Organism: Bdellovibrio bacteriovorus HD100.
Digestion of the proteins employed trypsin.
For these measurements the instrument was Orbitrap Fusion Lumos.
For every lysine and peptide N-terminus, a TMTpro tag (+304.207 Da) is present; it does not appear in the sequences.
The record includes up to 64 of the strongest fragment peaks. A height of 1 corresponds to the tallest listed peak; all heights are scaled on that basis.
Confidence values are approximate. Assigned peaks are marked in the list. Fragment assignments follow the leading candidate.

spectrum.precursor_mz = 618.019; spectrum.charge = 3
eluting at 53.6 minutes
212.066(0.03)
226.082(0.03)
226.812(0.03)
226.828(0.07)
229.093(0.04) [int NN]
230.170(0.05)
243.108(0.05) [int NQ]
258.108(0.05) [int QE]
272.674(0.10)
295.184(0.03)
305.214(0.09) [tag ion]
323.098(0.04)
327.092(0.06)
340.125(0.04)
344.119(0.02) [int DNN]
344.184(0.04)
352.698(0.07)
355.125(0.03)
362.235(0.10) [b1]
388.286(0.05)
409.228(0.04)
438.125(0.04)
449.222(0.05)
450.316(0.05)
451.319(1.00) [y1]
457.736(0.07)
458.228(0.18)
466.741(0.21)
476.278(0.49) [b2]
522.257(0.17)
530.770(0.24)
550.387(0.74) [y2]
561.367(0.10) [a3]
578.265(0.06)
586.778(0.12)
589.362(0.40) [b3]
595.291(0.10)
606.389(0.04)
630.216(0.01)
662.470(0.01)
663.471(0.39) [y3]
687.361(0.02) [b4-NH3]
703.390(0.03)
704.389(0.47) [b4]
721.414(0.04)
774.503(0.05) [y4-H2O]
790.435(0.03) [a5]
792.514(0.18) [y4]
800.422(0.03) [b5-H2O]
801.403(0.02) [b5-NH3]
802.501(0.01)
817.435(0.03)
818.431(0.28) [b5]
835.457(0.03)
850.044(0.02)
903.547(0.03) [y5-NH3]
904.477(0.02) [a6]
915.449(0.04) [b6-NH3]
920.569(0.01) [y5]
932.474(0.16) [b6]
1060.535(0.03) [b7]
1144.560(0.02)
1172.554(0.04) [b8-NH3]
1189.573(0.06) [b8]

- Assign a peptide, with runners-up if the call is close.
  GNLDNNQELVK
Estimated probability: 99%
Not ruled out: none found

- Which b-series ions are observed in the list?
  b1, b2, b3, b4, b5, b6, b7 and b8.

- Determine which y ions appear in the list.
  y1, y2, y3, y4 and y5.

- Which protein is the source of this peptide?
  Isocitrate dehydrogenase [NADP] (icdA, Q6MH39), residues 343 to 353.

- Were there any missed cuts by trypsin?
  Zero missed sites.